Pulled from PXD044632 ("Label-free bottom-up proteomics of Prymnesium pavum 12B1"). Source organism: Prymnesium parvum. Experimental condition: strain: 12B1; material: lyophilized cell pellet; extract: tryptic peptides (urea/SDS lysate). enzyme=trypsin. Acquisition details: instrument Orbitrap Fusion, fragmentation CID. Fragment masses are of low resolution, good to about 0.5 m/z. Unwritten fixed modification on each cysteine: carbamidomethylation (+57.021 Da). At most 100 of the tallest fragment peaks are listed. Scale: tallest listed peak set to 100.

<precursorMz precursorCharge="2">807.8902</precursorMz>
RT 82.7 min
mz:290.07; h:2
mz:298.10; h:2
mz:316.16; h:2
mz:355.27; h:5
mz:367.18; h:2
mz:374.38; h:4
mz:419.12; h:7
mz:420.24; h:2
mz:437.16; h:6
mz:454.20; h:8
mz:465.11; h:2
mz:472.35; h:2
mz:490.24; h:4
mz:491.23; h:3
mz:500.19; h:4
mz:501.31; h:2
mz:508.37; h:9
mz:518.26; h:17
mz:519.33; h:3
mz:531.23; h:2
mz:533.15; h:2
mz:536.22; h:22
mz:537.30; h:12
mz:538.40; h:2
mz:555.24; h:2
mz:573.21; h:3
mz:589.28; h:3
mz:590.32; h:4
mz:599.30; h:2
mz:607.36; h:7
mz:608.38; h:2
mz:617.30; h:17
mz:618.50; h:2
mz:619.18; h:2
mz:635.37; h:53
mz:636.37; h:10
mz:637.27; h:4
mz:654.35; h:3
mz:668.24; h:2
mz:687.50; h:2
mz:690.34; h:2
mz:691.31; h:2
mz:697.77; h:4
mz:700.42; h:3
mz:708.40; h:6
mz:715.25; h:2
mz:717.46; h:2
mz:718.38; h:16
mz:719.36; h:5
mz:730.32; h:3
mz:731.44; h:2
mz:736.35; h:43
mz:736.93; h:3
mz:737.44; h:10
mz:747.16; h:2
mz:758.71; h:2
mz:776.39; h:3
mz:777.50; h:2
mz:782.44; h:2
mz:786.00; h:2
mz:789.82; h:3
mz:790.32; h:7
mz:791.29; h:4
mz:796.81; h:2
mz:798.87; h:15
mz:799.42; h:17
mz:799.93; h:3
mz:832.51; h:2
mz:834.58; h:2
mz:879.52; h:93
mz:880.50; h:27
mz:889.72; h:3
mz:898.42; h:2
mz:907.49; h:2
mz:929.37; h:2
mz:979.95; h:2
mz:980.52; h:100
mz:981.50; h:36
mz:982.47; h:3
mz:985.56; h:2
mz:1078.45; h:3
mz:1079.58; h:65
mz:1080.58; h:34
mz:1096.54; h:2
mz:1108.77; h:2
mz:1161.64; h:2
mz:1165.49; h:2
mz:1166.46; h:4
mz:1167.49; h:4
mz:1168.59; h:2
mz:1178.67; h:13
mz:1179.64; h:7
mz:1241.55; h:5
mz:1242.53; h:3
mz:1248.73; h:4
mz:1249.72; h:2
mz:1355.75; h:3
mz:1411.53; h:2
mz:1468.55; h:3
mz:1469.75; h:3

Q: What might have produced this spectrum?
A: GYSEVVTPNMYNLK, high, 99%

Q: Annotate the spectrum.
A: 374.38 (y3) | 419.12 (b4-H2O) | 420.24 (b4-H2O 13C) | 437.16 (b4) | 508.37 (a5) | 518.26 (b5-H2O) | 536.22 (b5) | 537.30 (y4) | 538.40 (y4 13C) | 607.36 (a6) | 617.30 (b6-H2O) | 618.50 (b6-H2O 13C) | 635.37 (b6) | 636.37 (b6 13C) | 654.35 (y11^2) | 668.24 (y5) | 708.40 (a7) | 718.38 (b7-H2O) | 719.36 (b7-H2O 13C) | 736.35 (b7) | 782.44 (y6) | 798.87 (p-H2O^2) | 879.52 (y7) | 880.50 (y7 13C) | 980.52 (y8) | 981.50 (y8 13C) | 1078.45 (b10) | 1079.58 (y9) | 1080.58 (y9 13C) | 1161.64 (y10-NH3) | 1178.67 (y10) | 1179.64 (y10 13C) | 1241.55 (b11) | 1242.53 (b11 13C) | 1355.75 (b12)

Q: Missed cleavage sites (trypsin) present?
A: None present.